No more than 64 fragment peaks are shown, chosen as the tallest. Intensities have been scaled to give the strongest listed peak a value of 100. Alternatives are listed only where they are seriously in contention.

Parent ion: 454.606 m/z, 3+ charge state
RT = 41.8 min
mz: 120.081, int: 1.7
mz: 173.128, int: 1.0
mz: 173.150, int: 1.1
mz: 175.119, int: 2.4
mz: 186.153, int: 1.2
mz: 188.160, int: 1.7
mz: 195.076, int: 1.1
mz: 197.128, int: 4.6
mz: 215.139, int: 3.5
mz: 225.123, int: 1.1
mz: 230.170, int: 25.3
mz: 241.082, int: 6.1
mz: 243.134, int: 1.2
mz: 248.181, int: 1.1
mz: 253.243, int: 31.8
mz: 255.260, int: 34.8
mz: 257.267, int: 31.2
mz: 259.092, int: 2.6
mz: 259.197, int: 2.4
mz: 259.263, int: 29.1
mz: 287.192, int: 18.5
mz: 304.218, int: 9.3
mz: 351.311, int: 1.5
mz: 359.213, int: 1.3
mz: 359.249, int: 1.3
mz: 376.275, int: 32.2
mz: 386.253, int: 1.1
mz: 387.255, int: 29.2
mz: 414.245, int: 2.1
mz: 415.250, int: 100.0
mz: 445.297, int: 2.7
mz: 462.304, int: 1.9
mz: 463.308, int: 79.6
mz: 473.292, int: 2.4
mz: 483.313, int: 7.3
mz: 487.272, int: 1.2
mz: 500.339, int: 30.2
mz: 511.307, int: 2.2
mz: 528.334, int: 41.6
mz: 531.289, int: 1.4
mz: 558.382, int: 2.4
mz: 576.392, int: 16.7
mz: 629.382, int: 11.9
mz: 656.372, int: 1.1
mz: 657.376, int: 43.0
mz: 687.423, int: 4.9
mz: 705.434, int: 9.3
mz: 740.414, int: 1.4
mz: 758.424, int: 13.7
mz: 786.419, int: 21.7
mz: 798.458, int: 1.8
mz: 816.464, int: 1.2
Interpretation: (tmt)-GQIEELSK(tmt)
Confidence in the match: 99%
Close rivals: none found
Modified residues: a TMT 6/10/11-plex tag on the N-terminus and a TMT 6/10/11-plex tag on K8
Elemental formula: C54[13C]8H106N12[15N]2O19
Intensity explained: 74%
Bonds covered: 7 of 7
Precursor neutral mass: 1360.796 Da
Residues the ladder does not order: none
What each peak is: b2 = 415.250; y2 = 463.308; b4 = 657.376; b3 = 528.334; y1 = 376.275; a3 = 500.339; a2 = 387.255; tag ion = 230.170; b5 = 786.419; b1 = 287.192; y3 = 576.392; a5 = 758.424; a4 = 629.382; y4 = 705.434; int EE-H2O = 241.082; y4-H2O = 687.423; int IE-CO = 215.139; y2-H2O = 445.297; int EE = 259.092; y3-H2O = 558.382; a1 = 259.197; b3-NH3 = 511.307; y1-NH3 = 359.249; y7 3+ = 359.213; y5-H2O = 816.464; int IE = 243.134; int IE-H2O = 225.123

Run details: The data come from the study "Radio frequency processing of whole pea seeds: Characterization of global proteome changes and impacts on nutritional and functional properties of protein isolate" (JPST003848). The sample is from Lathyrus oleraceus subsp. oleraceus. Sample details: material: seed protein isolate. Cleaved with trypsin. Spectra were acquired on Q Exactive.